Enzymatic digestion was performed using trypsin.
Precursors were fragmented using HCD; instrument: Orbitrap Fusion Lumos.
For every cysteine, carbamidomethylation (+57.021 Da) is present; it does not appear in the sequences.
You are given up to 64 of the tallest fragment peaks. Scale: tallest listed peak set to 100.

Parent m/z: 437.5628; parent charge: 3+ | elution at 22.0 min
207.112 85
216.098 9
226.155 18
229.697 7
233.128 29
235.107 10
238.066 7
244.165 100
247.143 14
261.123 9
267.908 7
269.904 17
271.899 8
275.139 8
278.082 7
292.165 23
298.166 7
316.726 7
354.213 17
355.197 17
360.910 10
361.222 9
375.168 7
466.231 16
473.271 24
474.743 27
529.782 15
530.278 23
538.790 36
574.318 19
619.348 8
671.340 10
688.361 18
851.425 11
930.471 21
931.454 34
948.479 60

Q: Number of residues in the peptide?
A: Its length is 11 residues.

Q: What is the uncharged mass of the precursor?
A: With 1.00728 as the proton mass, (m/z − 1.00728) × 3 = 1309.667 Da.

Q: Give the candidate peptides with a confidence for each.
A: AYKPYNTTQPK
Confidence: 0.99
Not ruled out: nothing close

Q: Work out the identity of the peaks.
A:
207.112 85 a(2)
216.098 9 int. NT
226.155 18 y(2)-H2O
229.697 7 unassigned
233.128 29 int. PY-CO
235.107 10 b(2)
238.066 7 unassigned
244.165 100 y(2)
247.143 14 unassigned
261.123 9 int. PY
267.908 7 unassigned
269.904 17 unassigned
271.899 8 unassigned
275.139 8 unassigned
278.082 7 unassigned
292.165 23 int. YK
298.166 7 unassigned
316.726 7 unassigned
354.213 17 y(3)-H2O
355.197 17 y(3)-NH3
360.910 10 unassigned
361.222 9 unassigned
375.168 7 int. PYN
466.231 16 y(8)-NH3(2+)
473.271 24 y(4)
474.743 27 y(8)(2+)
529.782 15 y(9)-H2O(2+)
530.278 23 y(9)-NH3(2+)
538.790 36 y(9)(2+)
574.318 19 y(5)
619.348 8 unassigned
671.340 10 y(6)-NH3
688.361 18 y(6)
851.425 11 y(7)
930.471 21 y(8)-H2O
931.454 34 y(8)-NH3
948.479 60 y(8)

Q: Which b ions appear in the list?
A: b2.

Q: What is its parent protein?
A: NADH dehydrogenase [ubiquinone] 1 alpha subcomplex subunit (CTHT_0027690, G0S775, Chaetomium thermophilum), residues 230 to 240.

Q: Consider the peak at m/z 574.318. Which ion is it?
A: Ion y(5) is the peak at m/z 574.318: the last 5 residues (TTQPK), charge 1+.

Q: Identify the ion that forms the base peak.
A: The ion observed at m/z 244.165 is y(2). It represents the last 2 residues (PK), charge 1+.